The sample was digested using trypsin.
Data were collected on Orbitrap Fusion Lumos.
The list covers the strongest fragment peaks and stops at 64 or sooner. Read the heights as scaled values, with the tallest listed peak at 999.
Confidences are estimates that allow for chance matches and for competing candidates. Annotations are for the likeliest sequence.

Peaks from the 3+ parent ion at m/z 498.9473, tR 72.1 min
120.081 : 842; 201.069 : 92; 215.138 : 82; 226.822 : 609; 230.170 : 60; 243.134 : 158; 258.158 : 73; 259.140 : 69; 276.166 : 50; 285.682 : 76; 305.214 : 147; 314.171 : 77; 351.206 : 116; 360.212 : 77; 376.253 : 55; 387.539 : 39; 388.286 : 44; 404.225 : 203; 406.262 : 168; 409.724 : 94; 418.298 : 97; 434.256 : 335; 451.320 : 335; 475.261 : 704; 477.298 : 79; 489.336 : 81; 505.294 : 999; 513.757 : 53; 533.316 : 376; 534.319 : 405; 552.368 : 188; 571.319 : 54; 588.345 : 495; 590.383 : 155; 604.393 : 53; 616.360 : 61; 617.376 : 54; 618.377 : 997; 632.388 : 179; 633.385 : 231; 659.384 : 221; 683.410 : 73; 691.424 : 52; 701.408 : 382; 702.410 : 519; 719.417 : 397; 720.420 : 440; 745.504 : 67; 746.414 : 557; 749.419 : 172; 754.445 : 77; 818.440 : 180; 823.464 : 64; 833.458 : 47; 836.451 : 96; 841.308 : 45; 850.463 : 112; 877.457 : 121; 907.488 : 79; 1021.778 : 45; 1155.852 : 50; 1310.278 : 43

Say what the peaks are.
276.166 y2 +TR
404.225 y3 +Q
475.261 y4 +A
588.345 y5 +L
659.384 y6 +A
746.414 y7 +S
877.457 y8 +M
434.256 b1 +(tmtpro)-E
505.294 b2 +A
618.377 b3 +L
749.419 b4 +M
836.451 b5 +S
907.488 b6 +A
258.158 y2-18
259.140 y2-17
571.319 y5-17
818.440 b5-18
406.262 a1
477.298 a2
590.383 a3
305.214 whole tag

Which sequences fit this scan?
(tmtpro)-EALMSALAQTR - high

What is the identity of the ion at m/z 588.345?
m/z 588.345 is due to y5, that is, the last 5 residues (LAQTR), charge 1+.

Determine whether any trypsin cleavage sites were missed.
Missed sites: 0.